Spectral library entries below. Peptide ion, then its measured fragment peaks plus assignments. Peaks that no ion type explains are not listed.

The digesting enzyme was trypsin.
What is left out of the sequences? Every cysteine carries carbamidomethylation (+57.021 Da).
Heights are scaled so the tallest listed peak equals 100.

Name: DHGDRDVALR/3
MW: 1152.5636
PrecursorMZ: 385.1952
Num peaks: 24
86.096 16 Imm-L/I
88.040 5 a1
110.071 29 Imm-H
112.087 7 Imm-R-NH3
158.092 5 y1-NH3
175.119 20 y1
225.098 13 a2
235.083 4 b2-H2O
253.093 24 b2
288.202 4 y2
310.113 2 b3
329.157 1 int(GDR)
348.638 2 b6^2
356.710 2 y6-NH3^2
359.239 13 y3
414.221 1 y7-NH3^2
422.737 4 y7^2
444.183 4 int(GDRD)
458.307 10 y4
573.337 6 y5
581.243 6 b5
729.437 17 y6
901.485 100 y8
1038.544 52 y9
Match confidence: very high

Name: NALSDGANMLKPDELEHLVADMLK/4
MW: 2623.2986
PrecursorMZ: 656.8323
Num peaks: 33
186.087 29 b2
201.124 2 int(LS)
203.066 2 int(SD)
242.187 2 y2-H2O
246.090 3 int(NM)
260.088 4 int(SDG)
260.197 5 y2
281.161 2 b3-H2O
282.146 3 b3-NH3
299.171 21 b3
331.125 1 int(SDGA)
342.130 5 int(PDE)
359.176 3 int(NML)
391.238 16 y3
506.262 2 y4
577.300 13 y5
584.255 1 int(PDELE)
649.344 3 y11^2
676.370 27 y6
721.314 4 int(PDELEH)
746.381 2 y13-H2O^2
789.452 20 y7
875.968 9 y15^2
926.512 36 y8
1055.553 4 y9
1062.553 5 y19^2
1509.762 100 y13
1637.857 35 y14
1996.032 6 y17
2124.082 23 y19
2239.104 7 y20
2326.144 67 y21
2439.229 37 y22
Match confidence: very high